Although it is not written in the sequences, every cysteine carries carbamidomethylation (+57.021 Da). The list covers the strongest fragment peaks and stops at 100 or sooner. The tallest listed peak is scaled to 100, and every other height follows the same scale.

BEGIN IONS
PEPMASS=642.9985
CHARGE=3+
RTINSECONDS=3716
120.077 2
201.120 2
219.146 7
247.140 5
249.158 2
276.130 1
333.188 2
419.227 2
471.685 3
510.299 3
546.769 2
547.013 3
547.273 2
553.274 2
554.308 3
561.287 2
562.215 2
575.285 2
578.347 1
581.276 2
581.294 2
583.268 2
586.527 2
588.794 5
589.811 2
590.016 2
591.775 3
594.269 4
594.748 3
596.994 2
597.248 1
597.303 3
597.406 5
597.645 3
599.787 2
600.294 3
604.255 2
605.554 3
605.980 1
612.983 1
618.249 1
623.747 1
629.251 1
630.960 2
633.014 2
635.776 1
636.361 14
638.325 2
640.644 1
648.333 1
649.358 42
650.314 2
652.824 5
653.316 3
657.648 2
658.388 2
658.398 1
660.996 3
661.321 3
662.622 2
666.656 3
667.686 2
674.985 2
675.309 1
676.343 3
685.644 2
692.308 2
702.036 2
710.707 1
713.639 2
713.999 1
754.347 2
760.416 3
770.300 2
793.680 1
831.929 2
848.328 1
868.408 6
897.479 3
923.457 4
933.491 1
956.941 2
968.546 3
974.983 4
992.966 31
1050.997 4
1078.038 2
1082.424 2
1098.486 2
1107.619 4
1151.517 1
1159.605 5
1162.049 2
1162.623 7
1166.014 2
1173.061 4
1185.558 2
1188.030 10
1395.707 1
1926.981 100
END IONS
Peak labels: y4 = 419.227, y7 +LVE = 760.416, y8 +H = 897.479, y10 +PI = 1107.619, y10 2+ = 554.308, y12 2+ +DE = 676.343, b2 +VF = 247.140, y15-H2O 2+ = 831.929, b10-H2O 2+ = 575.285, a2 = 219.146, p = 1926.981
Likeliest peptide: VFESLDEPIHLVEQGSK
Probability correct: 90%
Mods: none
Calculated monoisotopic mass: 1925.9735 Da
Error: +0.1 ppm
Explained intensity: 31%
Bonds covered: 6 of 16
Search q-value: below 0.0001
Organism: Cuniculiplasma divulgatum

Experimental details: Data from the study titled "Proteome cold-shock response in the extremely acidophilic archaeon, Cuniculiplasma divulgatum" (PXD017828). Organism(s): Cuniculiplasma divulgatum. Recorded for this sample: strain: S5 (JCM 30642T); material: cells; medium: modified DSMZ medium 88. The protease here was trypsin.